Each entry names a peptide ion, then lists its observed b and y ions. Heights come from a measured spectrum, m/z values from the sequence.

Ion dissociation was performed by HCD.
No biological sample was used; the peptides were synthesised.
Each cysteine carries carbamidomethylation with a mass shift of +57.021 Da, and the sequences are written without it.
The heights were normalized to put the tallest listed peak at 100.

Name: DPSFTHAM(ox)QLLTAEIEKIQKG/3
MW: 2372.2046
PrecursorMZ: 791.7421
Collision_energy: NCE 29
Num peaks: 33
204.134 46 y2
213.087 12 b2
300.119 12 b3
332.193 12 y3
408.253 12 y7++
445.277 17 y4
472.774 12 y8++
508.293 12 y9++
516.216 100 b9++
548.235 8 b5
558.817 21 y10++
572.758 96 b10++
573.372 17 y5
629.300 33 b11++
679.824 38 b12++
702.414 42 y6
779.864 17 b14++
809.448 8 y14++
815.499 38 y7
903.367 12 b8
913.496 29 y16++
944.541 38 y8
964.019 21 y17++
1015.578 46 y9
1021.517 12 b18++
1031.425 29 b9
1037.554 12 y18++
1081.070 12 y19++
1085.546 21 b19++
1116.626 67 y10
1144.509 25 b10
1229.710 12 y11
1257.593 12 b11

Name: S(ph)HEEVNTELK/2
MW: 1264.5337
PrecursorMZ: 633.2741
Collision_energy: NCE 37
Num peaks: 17
147.113 100 y1
260.197 93 y2
305.065 26 b2
389.239 9 y3
434.107 6 b3
439.158 1 b7++
490.287 12 y4
549.775 7 y9++
563.150 9 b4
604.330 18 y5
662.218 7 b5
703.398 14 y6
776.261 5 b6
832.441 25 y7
877.309 2 b7
961.484 28 y8
1006.351 2 b8

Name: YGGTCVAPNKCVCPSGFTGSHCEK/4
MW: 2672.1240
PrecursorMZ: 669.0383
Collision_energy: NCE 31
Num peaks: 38
147.113 27 y1
221.092 58 b2
278.114 30 b3
287.126 10 y4++
330.642 6 y5++
359.153 12 y6++
379.161 13 b4
409.677 21 y7++
436.186 36 y3
483.211 11 y8++
511.722 13 y9++
539.192 13 b5
555.238 13 y10++
573.245 30 y4
603.764 100 y11++
604.763 32 b11++
638.260 20 b6
655.619 39 y17+++
660.277 34 y5
679.298 18 y18+++
683.779 31 y12++
709.297 14 b7
712.320 7 y19+++
717.298 84 y6
813.329 17 y14++
818.346 82 y7
826.355 6 b15++
877.376 16 y15++
934.398 7 y16++
965.415 25 y8
982.924 47 y17++
1018.443 27 y18++
1022.436 52 y9
1109.468 28 y10
1119.480 7 b21++
1206.521 81 y11
1208.519 23 b11
1366.551 15 y12

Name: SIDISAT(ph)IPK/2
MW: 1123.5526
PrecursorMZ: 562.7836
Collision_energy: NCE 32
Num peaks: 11
147.113 8 y1
201.123 100 b2
244.166 62 y2
316.150 96 b3
357.250 12 y3
429.234 5 b4
538.264 4 y4
609.301 3 y5
696.333 40 y6
809.417 19 y7
924.444 72 y8

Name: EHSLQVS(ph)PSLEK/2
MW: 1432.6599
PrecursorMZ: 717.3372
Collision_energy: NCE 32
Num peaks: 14
147.113 23 y1
267.109 100 b2
276.155 20 y2
354.141 31 b3
389.239 11 y3
467.225 5 b4
476.271 6 y4
573.324 69 y5
595.283 14 b5
694.352 5 b6
740.323 16 y6
839.391 7 y7
1080.534 13 y9
1167.566 24 y10

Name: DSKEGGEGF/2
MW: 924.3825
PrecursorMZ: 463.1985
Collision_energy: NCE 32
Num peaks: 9
166.086 100 y1
203.066 5 b2
223.108 30 y2
331.161 3 b3
460.204 5 b4
517.225 5 b5
574.247 4 b6
703.289 4 b7
723.331 11 y7

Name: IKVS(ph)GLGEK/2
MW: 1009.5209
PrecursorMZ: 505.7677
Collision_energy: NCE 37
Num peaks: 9
147.113 100 y1
242.186 25 b2
276.155 19 y2
333.177 40 y3
341.255 11 b3
446.261 7 y4
449.226 23 y8++
503.282 24 y5
670.281 15 y6

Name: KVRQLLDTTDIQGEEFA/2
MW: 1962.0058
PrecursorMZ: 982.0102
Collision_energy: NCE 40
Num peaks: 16
228.171 2 b2
237.123 33 y2
384.272 21 b3
477.790 11 b8++
512.330 13 b4
528.314 4 b9++
585.828 69 b10++
625.414 19 b5
642.370 5 b11++
734.910 2 b13++
738.498 27 b6
853.525 72 b7
954.573 5 b8
1055.621 3 b9
1170.648 100 b10
1283.732 7 b11

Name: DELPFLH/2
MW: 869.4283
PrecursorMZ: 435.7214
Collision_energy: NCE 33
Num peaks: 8
156.077 96 y1
245.077 100 b2
257.145 17 y4++
269.161 51 y2
358.161 4 b3
416.229 15 y3
513.282 57 y4
626.366 10 y5